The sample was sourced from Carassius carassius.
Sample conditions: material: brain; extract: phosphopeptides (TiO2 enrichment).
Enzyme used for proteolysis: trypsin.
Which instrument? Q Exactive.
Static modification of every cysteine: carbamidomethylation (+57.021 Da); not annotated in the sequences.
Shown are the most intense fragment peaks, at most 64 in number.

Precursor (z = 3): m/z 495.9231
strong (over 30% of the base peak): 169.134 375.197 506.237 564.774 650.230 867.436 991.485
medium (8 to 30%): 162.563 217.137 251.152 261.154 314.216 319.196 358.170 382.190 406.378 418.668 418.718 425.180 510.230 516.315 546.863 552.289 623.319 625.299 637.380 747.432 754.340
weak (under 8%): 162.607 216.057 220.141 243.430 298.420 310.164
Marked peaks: [(261.154, "y2 +NK"), (375.197, "y3 +N"), (506.237, "y4 +M"), (310.164, "y5(2+) +I"), (991.485, "y9"), (564.774, "y10(2+) +H"), (552.289, "b5"), (867.436, "b8 +LSD"), (358.170, "y3-NH3"), (217.137, "a2"), (382.190, "internal MIH")]
Likeliest peptide: LMIHGLSDIMNNK (prob. 0.99)
PTMs: none
Elemental formula: C63H108N18O19S2
Calculated mass: 1484.7480 Da
Matched intensity: 53%